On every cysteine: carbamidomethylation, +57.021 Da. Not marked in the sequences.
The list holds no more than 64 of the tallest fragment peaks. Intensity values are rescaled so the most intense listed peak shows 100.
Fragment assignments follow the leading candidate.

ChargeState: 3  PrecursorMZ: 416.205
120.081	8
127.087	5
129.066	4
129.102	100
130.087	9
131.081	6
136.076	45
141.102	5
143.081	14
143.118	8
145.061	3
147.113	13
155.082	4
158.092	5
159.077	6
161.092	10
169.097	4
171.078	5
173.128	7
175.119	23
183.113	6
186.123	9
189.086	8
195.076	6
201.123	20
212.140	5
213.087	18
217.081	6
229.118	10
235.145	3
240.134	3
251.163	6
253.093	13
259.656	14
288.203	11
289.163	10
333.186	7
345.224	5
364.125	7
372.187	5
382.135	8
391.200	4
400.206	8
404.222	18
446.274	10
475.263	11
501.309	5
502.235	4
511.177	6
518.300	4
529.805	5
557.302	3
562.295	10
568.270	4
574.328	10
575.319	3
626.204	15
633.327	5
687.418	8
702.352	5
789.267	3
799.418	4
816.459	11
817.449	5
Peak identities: y1 at 175.119 | y3 at 333.186 | y4 at 404.222 | y5 at 475.263 | y6 at 562.295 | b2 at 229.118 | y1-NH3 at 158.092 | y8-H2O at 702.352 | y9-H2O(2+) at 400.206 | a2 at 201.123
Suggested sequence: VESGGPGTSAASAR (confidence 0.90)
Modified residues: none
Monoisotopic mass: 1245.5949 Da
Intensity explained: 19%
Backbone bonds with an ion: 6 of 13
From protein: Multiple myeloma tumor-associated protein 2 (MMTAG2, Q9BU76)
Location: 153-166
Taxon: Homo sapiens
Measured neutral mass: 1245.593 Da

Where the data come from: Sample source (organism): Homo sapiens. The enzyme used for digestion was trypsin. Mass spectrometer: Orbitrap Exploris 480. Fragmentation method: HCD.